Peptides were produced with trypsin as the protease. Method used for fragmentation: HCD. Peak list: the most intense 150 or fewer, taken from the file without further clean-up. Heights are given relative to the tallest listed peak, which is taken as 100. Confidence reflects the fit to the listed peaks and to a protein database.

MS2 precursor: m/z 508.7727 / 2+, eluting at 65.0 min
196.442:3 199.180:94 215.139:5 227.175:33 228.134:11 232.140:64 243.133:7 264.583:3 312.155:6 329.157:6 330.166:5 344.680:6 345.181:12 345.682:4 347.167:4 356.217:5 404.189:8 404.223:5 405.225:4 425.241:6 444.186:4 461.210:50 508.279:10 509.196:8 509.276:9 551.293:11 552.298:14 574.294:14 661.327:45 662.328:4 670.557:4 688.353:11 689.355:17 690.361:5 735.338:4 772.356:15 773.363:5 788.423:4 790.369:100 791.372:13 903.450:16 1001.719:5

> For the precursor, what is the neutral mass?
1015.531 Da, obtained as 2 × (m/z − 1.00728).

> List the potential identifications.
1. IIESLGGN[Deamidated]GR (99%)

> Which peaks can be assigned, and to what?
232.14 [y2], 347.17 [y3], 404.19 [y4], 461.21 [y5], 574.29 [y6], 661.33 [y7], 790.37 [y8], 903.45 [y9], 227.18 [b2], 356.22 [b3], 329.16 [y3-H2O], 444.19 [y5-NH3], 772.36 [y8-H2O], 425.24 [b4-H2O], 199.18 [a2], 215.14 [internal-IE-CO], 228.13 [internal-LGG], 243.13 [internal-IE], 312.16 [internal-IES-H2O], 330.17 [internal-IES], 662.33 [y7 isotope], 773.36 [y8-H2O isotope], 791.37 [y8 isotope]

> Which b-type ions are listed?
b2 and b3.